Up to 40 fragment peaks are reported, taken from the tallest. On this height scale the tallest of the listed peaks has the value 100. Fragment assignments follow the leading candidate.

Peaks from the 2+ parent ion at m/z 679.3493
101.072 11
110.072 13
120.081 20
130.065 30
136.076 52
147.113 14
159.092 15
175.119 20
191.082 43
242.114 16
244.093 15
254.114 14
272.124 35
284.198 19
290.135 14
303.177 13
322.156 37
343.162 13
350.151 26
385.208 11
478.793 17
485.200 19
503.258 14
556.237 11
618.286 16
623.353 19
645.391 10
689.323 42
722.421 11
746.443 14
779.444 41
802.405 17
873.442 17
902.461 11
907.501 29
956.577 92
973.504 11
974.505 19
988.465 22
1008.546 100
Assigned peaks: imm(Q) 101.07, imm(F) 120.08, imm(Y) 136.08, imm(W) 159.09, y1 175.12, y5-H2O++ 303.18, a2 322.16, b2 350.15, y5 623.35, y6 722.42, y7 779.44, y8 907.50, y9 1008.55
Match: YWTQGVTFVTR
Estimated confidence: 0.99
Modified residues: none
Theoretical neutral mass: 1356.6826 Da
Backbone bonds with an ion: 6 of 10
Organism: Mycobacterium tuberculosis
Residues whose order the peaks leave open: Y1-W2, T7-T10

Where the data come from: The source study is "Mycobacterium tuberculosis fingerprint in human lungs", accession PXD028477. Organisms in this study: Homo sapiens and Mycobacterium tuberculosis H37Rv. Sample details: material: exhaled breath condensate; extract: total protein, trypsin digest. Digestion was done with trypsin. Acquired on Q Exactive HF-X.